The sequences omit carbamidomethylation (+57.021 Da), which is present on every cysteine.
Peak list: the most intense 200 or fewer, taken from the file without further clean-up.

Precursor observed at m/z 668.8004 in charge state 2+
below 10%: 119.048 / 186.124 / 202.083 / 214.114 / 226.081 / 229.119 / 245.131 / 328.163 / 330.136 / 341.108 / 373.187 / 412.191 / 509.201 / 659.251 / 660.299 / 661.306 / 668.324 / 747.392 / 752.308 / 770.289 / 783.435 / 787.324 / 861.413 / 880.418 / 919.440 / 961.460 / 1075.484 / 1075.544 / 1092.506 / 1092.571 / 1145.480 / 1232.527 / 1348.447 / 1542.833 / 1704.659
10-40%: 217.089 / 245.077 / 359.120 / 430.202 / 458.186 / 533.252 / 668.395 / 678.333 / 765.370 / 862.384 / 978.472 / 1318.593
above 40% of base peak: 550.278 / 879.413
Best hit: DENVNSQPFMR (0.99)
Modifications: none | Chemical formula: C55H85N17O20S | Precursor error: -1.1 ppm | Share of listed intensity explained: 73% | Bonds covered: 6 of 10 | Neutral mass: 1335.586 Da | Stretches of unproven order: D1-E2, P8-R11
Fragment matches: y4 = 550.28; y5 = 678.33; y6 = 765.37; y7 = 879.41; y8 = 978.47; y9 = 1092.51; b2 = 245.08; b3 = 359.12; b4 = 458.19; b6 = 659.25; b7 = 787.32; y4-17 = 533.25; y7-18 = 861.41; y7-17 = 862.38; y8-17 = 961.46; y9-17 = 1075.48; b3-18 = 341.11; b7-17 = 770.29; b10-17 = 1145.48; p-17^2+ = 660.30; int NS = 202.08; int NVN = 328.16; int QPF = 373.19; y7 13C = 880.42

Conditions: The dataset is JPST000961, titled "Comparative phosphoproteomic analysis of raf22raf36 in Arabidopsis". The sample analysed here came from Arabidopsis thaliana. Proteins were digested with trypsin. Measurements were performed with TripleTOF 5600 as the instrument.